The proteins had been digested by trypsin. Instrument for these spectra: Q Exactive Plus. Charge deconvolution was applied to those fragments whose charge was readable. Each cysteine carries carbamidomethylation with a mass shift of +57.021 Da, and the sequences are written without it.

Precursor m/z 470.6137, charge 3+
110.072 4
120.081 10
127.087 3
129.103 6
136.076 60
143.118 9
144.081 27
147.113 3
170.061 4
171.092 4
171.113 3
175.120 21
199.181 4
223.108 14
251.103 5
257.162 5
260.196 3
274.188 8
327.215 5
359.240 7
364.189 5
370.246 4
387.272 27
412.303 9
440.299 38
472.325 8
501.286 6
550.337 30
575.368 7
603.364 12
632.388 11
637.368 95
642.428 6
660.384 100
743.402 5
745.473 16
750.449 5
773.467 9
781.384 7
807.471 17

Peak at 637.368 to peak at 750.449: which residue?
Observed 113.081, residue mass 113.084, matched to leucine or isoleucine (L/I).

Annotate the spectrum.
175.120: y1 +R; 274.188: y2 +V; 387.272: y3 +L; 550.337: y4 +Y; 637.368: y5 +S; 750.449: y6 +I; 807.471: y7 +G; 327.215: b3 +RVA; 440.299: b4 +L; 603.364: b5 +Y; 660.384: b6 +G; 773.467: b7 +I; 257.162: y2-NH3; 370.246: y3-NH3; 412.303: a4; 575.368: a5; 632.388: a6; 745.473: a7; 143.118: VA-CO internal; 171.113: VA internal; 223.108: SY-CO internal; 251.103: SY internal; 364.189: ISY internal; 136.076: imm(Y)

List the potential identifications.
RVALYGISYLVR, probability 99%

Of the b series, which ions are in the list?
b3, b4, b5, b6 and b7.